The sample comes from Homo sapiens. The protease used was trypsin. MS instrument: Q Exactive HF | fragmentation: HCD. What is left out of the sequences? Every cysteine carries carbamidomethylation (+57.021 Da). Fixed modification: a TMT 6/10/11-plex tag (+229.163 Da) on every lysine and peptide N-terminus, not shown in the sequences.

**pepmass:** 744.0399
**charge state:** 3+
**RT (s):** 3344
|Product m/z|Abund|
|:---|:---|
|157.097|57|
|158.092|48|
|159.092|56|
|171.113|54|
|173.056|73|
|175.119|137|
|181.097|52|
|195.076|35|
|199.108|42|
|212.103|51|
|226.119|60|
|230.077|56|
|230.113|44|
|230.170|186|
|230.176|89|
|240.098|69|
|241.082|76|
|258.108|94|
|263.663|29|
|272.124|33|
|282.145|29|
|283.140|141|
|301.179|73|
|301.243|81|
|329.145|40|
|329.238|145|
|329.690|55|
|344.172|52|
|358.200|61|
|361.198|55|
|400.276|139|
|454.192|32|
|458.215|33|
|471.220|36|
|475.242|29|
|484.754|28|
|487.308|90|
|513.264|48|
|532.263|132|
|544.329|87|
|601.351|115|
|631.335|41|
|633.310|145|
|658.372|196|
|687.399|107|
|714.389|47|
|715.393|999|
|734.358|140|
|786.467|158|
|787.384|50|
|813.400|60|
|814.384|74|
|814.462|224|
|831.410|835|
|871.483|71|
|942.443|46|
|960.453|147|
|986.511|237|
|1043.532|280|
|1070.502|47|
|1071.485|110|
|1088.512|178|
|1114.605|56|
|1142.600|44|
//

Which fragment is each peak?
175.119	y1
361.198	y2
475.242	y3
532.263	y4
633.310	y5
734.358	y6
831.410	y7
960.453	y8
1088.512	y9
329.238	b1
400.276	b2
487.308	b3
544.329	b4
601.351	b5
658.372	b6
715.393	b7
814.462	b8
871.483	b9
986.511	b10
1043.532	b11
1142.600	b12
158.092	y1-NH3
344.172	y2-NH3
458.215	y3-NH3
813.400	y7-H2O
814.384	y7-NH3
942.443	y8-H2O
1070.502	y9-H2O
1071.485	y9-NH3
301.243	a1
687.399	a7
786.467	a8
1114.605	a12
157.097	internal GV
171.113	internal PT-CO
173.056	internal GD
181.097	internal PT-H2O
199.108	internal PT
230.077	internal GDG
230.113	internal QE-CO
240.098	internal QE-H2O
258.108	internal QE
272.124	internal VGD
329.145	internal GVGD
471.220	internal PTTGN
159.092	imm W
230.170	cleaved tag

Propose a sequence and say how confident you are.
{"VASGGGGVGDGVQEPTTGNWR": 0.99}

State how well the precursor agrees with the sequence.
The calculated value is m/z 744.0398, and the resulting error is +0.1 ppm.